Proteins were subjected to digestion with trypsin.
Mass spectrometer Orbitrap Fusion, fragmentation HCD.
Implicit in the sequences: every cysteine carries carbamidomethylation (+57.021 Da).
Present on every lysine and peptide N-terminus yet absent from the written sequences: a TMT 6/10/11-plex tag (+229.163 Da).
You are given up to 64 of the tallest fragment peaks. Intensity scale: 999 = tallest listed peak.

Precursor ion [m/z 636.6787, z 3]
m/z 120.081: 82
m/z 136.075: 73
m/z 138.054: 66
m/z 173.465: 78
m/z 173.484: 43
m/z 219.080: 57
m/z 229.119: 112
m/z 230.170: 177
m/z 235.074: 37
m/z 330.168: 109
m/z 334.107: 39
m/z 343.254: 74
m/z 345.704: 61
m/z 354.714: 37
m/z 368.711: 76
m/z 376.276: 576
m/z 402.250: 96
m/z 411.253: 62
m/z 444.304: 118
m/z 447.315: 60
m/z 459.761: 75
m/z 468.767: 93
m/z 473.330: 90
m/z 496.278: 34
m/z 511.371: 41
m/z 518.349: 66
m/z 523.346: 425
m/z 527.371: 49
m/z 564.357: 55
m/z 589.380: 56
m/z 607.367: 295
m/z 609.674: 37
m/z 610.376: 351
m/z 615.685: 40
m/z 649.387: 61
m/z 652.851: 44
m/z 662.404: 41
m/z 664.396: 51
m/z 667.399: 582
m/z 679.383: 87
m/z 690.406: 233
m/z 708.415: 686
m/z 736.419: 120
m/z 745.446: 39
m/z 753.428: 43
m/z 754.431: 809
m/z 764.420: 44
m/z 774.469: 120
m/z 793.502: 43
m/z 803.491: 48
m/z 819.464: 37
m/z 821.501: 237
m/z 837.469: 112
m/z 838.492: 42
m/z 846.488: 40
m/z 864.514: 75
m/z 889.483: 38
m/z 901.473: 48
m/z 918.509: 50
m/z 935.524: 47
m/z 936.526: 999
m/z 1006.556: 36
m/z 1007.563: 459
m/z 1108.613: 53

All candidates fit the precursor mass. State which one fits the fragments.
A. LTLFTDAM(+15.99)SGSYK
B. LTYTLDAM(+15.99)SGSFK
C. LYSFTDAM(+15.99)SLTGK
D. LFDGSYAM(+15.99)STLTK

B = LTYTLDAM(+15.99)SGSFK. In terms of matched b and y ions, the counts are 3 for A, 13 for B, 2 for C and 2 for D.

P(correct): 99%
Annotated peaks:
mz,ion
376.28,y1
523.35,y2
610.38,y3
667.40,y4
754.43,y5
901.47,y6
343.25,b1
444.30,b2
607.37,b3
708.42,b4
821.50,b5
936.53,b6
1007.56,b7
649.39,y4-18
736.42,y5-18
368.71,y5-18^2
837.47,y6-64
690.41,b4-18
803.49,b5-18
918.51,b6-18
793.50,a5
219.08,internal AM(+15.99)
229.12,internal LD
235.07,internal M(+15.99)S
330.17,internal TLD
334.11,internal DAM(+15.99)
120.08,imm(F)
136.08,imm(Y)
230.17,tag ion